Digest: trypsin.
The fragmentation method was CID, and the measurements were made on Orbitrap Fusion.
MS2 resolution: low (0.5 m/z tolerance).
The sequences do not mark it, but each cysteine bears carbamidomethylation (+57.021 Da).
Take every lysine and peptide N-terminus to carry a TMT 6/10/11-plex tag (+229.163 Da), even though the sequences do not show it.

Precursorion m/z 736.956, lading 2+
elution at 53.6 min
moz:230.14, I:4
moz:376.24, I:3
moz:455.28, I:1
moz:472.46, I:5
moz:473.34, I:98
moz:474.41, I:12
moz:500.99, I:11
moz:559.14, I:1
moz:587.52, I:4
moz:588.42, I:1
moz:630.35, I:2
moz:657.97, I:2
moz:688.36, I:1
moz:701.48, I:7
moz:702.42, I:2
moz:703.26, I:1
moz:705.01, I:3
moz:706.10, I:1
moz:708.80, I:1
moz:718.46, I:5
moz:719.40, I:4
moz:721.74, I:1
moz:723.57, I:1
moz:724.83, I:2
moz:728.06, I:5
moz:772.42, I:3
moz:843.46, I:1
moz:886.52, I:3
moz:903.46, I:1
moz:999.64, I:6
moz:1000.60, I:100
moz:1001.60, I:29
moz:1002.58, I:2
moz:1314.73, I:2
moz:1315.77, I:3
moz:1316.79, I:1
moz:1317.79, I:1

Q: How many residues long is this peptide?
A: Length: 7 residues.

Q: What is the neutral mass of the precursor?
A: With 1.00728 as the proton mass, (m/z − 1.00728) × 2 = 1471.897 Da.

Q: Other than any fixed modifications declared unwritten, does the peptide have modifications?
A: No modification to report.

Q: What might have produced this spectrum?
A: KNPSDPK (prob. 0.90)

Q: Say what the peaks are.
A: b5 1000.60, y2 473.34, b5 M+1 1001.60, y2 M+1 474.41, b5 2+ 500.99, b2 701.48, precursor-H2O 2+ 728.06, b1 587.52, y1 376.24, y5 772.42, y6 886.52, b2 M+1 702.42, y2-H2O 455.28

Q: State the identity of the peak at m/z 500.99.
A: The identity of the m/z 500.99 peak is b5 2+: the first 5 residues (KNPSD), charge 2+.

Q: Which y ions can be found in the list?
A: y1, y2, y5 and y6.

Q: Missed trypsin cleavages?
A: 1 skipped, after K1.

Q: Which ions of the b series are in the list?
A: b1, b2 and b5.